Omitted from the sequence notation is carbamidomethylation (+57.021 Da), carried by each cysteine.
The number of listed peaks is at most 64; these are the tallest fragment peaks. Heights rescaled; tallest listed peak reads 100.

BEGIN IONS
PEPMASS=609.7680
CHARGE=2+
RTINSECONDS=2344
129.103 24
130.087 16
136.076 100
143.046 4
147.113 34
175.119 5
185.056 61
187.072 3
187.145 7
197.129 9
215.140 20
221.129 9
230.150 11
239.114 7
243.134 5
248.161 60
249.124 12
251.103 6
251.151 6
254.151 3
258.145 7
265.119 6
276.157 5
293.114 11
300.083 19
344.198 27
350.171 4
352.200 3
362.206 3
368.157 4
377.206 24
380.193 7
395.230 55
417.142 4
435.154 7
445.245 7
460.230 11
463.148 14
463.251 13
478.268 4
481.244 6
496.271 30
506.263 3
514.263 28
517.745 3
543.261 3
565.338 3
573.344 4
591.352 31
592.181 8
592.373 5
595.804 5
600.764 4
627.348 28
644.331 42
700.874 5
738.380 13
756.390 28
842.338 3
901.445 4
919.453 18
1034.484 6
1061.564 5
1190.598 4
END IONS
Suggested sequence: SN[Ammonia-loss]DYELHTEK (more likely than not, 75%); else none of these (less likely, 25%)
Measured neutral mass: 1217.521 Da
Peak annotations:
m/z 129.10: y(1)-H2O
m/z 130.09: y(1)-NH3
m/z 136.08: imm Y
m/z 147.11: y(1)
m/z 185.06: b(2)
m/z 215.14: internal-EL-CO
m/z 239.11: internal-HT
m/z 243.13: internal-EL
m/z 251.15: internal-LH
m/z 258.15: y(2)-H2O
m/z 265.12: internal-YE-CO
m/z 276.16: y(2)
m/z 293.11: internal-YE
m/z 300.08: b(3)
m/z 352.20: internal-LHT
m/z 368.16: internal-HTE
m/z 377.21: y(3)
m/z 380.19: internal-ELH
m/z 435.15: a(4)
m/z 460.23: y(7)²⁺
m/z 463.15: b(4)
m/z 481.24: internal-ELHT
m/z 514.26: y(4)
m/z 517.75: y(8)²⁺
m/z 543.26: internal-YELH
m/z 600.76: precursor-H2O²⁺
m/z 627.35: y(5)
m/z 738.38: y(6)-H2O
m/z 756.39: y(6)
m/z 842.34: b(7)
m/z 901.45: y(7)-H2O
m/z 919.45: y(7)
m/z 1034.48: y(8)

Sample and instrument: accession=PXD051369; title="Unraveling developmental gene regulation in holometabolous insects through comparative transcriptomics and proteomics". Species of origin: Bombyx mori. Sample details: material: whole animal; time: pupa, day 3 post-pupation; stage: pupa. Digestion was done with trypsin. Instrument: Orbitrap Exploris 480, HCD.